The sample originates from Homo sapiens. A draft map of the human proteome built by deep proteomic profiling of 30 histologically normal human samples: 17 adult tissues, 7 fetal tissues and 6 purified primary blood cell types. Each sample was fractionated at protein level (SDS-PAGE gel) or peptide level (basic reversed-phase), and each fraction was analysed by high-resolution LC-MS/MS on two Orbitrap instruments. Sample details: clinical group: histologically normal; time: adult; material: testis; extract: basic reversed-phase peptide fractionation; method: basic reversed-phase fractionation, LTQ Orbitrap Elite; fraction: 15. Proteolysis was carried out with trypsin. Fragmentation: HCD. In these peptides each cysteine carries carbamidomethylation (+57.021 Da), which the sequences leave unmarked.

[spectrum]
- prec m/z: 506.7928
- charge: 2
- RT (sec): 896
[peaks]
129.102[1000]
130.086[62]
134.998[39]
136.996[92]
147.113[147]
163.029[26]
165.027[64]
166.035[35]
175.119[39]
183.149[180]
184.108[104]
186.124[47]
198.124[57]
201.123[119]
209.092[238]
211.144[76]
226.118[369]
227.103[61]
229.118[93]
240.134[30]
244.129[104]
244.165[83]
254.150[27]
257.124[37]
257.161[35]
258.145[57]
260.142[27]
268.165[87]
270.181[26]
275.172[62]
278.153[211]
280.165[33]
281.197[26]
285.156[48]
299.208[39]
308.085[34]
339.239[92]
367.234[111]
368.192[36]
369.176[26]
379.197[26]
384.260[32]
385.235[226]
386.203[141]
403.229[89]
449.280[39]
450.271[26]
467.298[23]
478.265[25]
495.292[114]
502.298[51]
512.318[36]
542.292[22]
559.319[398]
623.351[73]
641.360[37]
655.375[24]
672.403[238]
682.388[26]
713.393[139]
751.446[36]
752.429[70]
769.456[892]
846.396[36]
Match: DKPLGVQQK
Match probability: 0.99
Mods: none
Elemental formula: C44H77N13O14
Error: -0.2 ppm
Intensity explained: 72%
Species: Homo sapiens
Order not fixed by the main ion series: none
Marked peaks:
129.102 → y1-H2O
130.086 → y1-NH3
147.113 → y1
183.149 → int(PL-CO)
211.144 → int(PL)
226.118 → b2-H2O
227.103 → b2-NH3
244.129 → b2
257.124 → int(QQ)
257.161 → y2-H2O
258.145 → y2-NH3
268.165 → int(PLG)
270.181 → int(LGV)
275.172 → y2
280.165 → y5(2+)
285.156 → int(GVQ)
339.239 → int(KPL)
367.234 → int(PLGV)
385.235 → y7(2+)
386.203 → y3-NH3
403.229 → y3
449.280 → y8(2+)
495.292 → int(PLGVQ)
502.298 → y4
542.292 → y5-NH3
559.319 → y5
623.351 → int(PLGVQQ)
655.375 → y6-NH3
672.403 → y6
752.429 → y7-NH3
769.456 → y7